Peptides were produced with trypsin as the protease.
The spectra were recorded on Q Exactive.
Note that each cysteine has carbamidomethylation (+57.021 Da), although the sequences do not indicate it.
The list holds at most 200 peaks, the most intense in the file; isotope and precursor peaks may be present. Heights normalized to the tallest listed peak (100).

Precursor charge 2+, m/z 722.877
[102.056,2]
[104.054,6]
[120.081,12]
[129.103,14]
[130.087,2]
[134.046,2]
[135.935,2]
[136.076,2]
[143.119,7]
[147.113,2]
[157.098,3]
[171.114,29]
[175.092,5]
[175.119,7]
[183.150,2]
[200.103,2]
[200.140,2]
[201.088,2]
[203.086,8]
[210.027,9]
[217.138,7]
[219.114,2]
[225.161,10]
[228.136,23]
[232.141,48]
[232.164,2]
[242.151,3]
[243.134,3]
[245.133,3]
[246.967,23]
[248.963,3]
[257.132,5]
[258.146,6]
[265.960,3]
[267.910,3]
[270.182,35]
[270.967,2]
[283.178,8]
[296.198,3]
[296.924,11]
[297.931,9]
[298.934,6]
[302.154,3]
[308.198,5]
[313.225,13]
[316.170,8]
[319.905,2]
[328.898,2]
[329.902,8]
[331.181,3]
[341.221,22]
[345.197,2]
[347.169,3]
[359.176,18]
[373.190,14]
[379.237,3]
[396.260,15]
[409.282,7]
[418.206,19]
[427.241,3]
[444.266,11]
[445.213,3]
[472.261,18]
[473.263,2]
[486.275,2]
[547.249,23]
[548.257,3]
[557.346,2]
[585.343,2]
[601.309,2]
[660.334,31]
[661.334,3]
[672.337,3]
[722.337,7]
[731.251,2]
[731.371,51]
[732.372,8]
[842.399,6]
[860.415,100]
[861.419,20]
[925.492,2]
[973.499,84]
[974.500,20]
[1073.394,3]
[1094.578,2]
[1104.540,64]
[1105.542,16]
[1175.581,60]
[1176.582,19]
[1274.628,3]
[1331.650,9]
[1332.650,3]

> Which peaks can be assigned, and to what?
102.056 -> imm(E); 104.054 -> imm(M); 129.103 -> GV-CO internal; 143.119 -> a(2); 157.098 -> GV internal; 171.114 -> b(2); 175.092 -> AM-CO internal; 175.119 -> y(1); 201.088 -> EA internal; 203.086 -> AM internal; 217.138 -> MI-CO internal; 228.136 -> GVA internal; 232.141 -> y(2); 243.134 -> IE internal; 245.133 -> MI internal; 270.182 -> b(3); 302.154 -> VAM internal; 313.225 -> a(4); 316.170 -> AMI internal; 341.221 -> b(4); 347.169 -> y(3); 359.176 -> GVAM internal; 418.206 -> y(4); 444.266 -> a(5); 445.213 -> AMIE internal; 472.261 -> b(5); 473.263 -> b(5) isotope; 547.249 -> y(5); 548.257 -> y(5) isotope; 557.346 -> a(6); 585.343 -> b(6); 660.334 -> y(6); 661.334 -> y(6) isotope; 731.371 -> y(7); 732.372 -> y(7) isotope; 842.399 -> y(8)-H2O; 860.415 -> y(8); 861.419 -> y(8) isotope; 973.499 -> y(9); 974.500 -> y(9) isotope; 1104.540 -> y(10); 1105.542 -> y(10) isotope; 1175.581 -> y(11); 1176.582 -> y(11) isotope

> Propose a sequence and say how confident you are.
IGVAMIEALEADGR
Confidence: 99%
Alternatives: nothing close

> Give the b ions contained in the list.
b2, b3, b4, b5 and b6.

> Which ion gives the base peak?
The ion observed at m/z 860.415 is y(8). It represents the last 8 residues (EALEADGR), charge 1+.